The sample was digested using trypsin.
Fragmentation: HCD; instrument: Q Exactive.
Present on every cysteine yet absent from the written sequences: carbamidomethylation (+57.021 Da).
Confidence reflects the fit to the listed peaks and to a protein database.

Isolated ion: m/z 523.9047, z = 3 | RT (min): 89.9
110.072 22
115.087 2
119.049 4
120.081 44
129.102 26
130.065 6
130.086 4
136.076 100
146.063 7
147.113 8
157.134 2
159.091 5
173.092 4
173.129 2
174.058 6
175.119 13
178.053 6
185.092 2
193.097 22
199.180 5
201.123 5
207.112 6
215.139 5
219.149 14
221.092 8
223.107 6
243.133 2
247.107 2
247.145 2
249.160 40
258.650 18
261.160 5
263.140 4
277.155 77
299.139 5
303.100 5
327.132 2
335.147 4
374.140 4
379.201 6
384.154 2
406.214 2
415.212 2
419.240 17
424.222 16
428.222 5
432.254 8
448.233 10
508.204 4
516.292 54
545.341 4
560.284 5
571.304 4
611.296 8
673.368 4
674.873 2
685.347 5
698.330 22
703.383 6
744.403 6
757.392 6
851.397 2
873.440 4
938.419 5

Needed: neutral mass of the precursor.
Result 1568.692 Da; calc: (m/z − 1.00728) × 3.

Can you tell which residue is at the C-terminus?
The residue is arginine (R).

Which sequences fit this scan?
GYYYTAGYDPPFR
Probability: 99%

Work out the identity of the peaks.
y1: 175.119
y3: 419.240
y4: 516.292
y4(2+): 258.650
y7: 851.397
b2: 221.092
b3: 384.154
a2: 193.097
Imm-F: 120.081
Imm-Y: 136.076

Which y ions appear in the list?
y1, y3, y4 and y7.

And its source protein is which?
Heme-binding protein 1 (NEMVEDRAFT_v1g111050, A7SAG2), residues 146 to 158.

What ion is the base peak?
m/z 136.076 is labelled Imm-Y, which refers to the immonium ion of tyrosine.